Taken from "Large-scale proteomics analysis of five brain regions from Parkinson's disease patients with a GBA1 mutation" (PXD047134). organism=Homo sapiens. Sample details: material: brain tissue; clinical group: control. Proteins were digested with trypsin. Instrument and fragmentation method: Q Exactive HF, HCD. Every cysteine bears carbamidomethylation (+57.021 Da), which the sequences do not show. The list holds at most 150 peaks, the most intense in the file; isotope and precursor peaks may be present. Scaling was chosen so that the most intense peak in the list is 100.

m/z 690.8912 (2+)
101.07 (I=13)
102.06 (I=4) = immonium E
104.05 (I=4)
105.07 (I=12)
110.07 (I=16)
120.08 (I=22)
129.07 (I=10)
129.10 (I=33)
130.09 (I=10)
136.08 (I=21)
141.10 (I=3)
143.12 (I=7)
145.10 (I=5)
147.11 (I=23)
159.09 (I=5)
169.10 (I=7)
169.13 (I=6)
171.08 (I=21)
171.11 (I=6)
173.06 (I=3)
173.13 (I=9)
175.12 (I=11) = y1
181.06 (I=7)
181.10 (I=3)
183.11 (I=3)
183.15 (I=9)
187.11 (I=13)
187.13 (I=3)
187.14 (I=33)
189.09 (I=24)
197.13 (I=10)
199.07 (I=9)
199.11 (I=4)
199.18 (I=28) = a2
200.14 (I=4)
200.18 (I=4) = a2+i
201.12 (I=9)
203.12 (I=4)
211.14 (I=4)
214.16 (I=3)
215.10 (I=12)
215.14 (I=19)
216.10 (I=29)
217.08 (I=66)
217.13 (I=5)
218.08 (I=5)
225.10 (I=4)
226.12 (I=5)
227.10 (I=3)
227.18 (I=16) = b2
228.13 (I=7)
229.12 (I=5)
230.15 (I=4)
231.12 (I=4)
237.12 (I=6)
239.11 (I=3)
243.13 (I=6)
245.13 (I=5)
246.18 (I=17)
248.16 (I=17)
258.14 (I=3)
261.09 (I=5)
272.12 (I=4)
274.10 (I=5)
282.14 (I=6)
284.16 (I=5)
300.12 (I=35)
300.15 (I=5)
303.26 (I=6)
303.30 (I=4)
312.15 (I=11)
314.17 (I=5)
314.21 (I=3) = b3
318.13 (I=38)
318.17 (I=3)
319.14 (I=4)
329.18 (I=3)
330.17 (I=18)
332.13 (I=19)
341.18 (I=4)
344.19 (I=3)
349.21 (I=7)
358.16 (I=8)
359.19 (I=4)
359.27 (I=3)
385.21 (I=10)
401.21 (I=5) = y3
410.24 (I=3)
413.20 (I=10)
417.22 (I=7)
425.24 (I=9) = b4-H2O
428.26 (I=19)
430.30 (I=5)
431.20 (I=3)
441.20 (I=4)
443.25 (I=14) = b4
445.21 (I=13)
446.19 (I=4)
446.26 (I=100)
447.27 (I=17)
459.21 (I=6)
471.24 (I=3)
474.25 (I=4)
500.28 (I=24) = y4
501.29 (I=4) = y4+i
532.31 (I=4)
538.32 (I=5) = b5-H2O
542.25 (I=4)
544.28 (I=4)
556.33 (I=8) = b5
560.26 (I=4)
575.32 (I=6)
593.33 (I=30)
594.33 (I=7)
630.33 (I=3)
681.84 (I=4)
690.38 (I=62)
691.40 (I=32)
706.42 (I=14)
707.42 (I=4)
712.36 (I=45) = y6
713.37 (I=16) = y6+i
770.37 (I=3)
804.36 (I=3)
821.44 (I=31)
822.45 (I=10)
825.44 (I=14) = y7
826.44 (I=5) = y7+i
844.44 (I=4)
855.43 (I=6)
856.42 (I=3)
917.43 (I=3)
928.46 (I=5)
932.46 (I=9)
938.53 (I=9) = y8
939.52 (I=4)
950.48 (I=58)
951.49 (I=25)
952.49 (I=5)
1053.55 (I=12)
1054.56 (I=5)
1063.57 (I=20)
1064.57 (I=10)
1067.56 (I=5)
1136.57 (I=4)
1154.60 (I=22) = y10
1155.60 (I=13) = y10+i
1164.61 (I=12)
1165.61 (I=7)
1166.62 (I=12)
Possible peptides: {"LISELLPDVPER": "99%"}
Modified residues: none | Formula: C62H105N15O20 | Intensity explained: 15% | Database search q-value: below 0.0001 | Source protein: Sorbin and SH3 domain-containing protein 2 (SORBS2, O94875) | Position in protein: 760-771 | Protein's organism: Homo sapiens | Observed mass: 1379.768 Da | Residues whose order the peaks leave open: P7-D8, P10-E11
Further peaks fit a co-eluting peptide: TDTLEDLFPTTK/2 at m/z 690.85, with y1 147.11, b2 217.08, y2 248.16, b3 318.13, y3 349.21, y4 446.26, b5 560.26, y5 593.33, y6 706.42, y7 821.44, y8 950.48, y9 1063.57, y10 1164.61